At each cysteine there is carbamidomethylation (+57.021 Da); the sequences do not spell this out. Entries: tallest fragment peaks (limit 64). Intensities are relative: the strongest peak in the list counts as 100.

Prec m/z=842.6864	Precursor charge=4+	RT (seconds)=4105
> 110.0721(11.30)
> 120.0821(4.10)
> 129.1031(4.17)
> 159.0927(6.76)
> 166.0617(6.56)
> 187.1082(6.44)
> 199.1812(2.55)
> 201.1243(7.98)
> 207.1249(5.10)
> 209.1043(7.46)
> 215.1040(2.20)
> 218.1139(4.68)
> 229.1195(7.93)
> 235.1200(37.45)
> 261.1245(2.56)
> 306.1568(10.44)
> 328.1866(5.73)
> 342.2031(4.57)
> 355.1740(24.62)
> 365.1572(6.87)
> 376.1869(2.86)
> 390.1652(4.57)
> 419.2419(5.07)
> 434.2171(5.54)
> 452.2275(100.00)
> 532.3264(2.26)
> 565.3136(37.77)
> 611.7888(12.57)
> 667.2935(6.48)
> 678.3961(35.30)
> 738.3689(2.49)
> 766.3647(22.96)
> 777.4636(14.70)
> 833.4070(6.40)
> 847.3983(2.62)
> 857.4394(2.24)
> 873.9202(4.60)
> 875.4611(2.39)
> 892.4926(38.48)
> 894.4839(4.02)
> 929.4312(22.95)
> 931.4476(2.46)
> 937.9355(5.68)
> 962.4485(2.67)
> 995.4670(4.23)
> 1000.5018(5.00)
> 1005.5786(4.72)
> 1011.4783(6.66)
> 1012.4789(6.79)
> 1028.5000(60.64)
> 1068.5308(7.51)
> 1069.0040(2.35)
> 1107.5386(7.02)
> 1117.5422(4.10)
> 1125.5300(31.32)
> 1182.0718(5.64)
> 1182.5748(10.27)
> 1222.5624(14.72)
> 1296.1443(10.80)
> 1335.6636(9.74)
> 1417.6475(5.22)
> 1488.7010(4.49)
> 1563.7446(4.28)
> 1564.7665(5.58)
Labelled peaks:
- y(4)+, 452.2275
- b(9)+, 1028.5000
- y(8)+, 892.4926
- y(5)+, 565.3136
- PH internal, 235.1200
- y(6)+, 678.3961
- y(3)+, 355.1740
- b(7)+, 766.3647
- b(8)+, 929.4312
- y(7)+, 777.4636
- imm H, 110.0721
- b(22)++, 1296.1443
- PHA internal, 306.1568
- b(20)++ M+1, 1182.5748
- LD-CO internal, 201.1243
- LD internal, 229.1195
- HA internal, 209.1043
- b(10)-H2O+, 1107.5386
- imm W, 159.0927
- b(17)++, 1011.4783
- b(6)+, 667.2935
- DV-CO internal, 187.1082
- LDV internal, 328.1866
- b(16)++, 937.9355
- b(20)++, 1182.0718
- y(4)-H2O+, 434.2171
- b(12)+, 1417.6475
- PH-CO internal, 207.1249
- LPHA internal, 419.2419
- a(9)+, 1000.5018
- y(9)+, 1005.5786
- y(2)+, 218.1139
- LDL internal, 342.2031
- PYE internal, 390.1652
- b(13)+, 1488.7010
- imm F, 120.0821
- FLD internal, 376.1869
- PY internal, 261.1245
- a(7)+, 738.3689
- y(8)-NH3+, 875.4611
- DV internal, 215.1040
Ranking:
#1 GNWATHVYVPYEAKEEFLDLLDVLLPHAQ	99%
Theoretical neutral mass: 3366.6925 Da
Matched intensity: 79%
Bond coverage: 16 of 28
Protein match: U6 snRNA phosphodiesterase 1 (USB1, Q9BQ65)
Protein positions: 79-107
Taxon: Homo sapiens
Order not fixed by the main ion series: G1-H6, P10-E12, K14-E16, L18-L20, A28-Q29

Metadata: The sample was taken from Homo sapiens. Ions fragmented via HCD.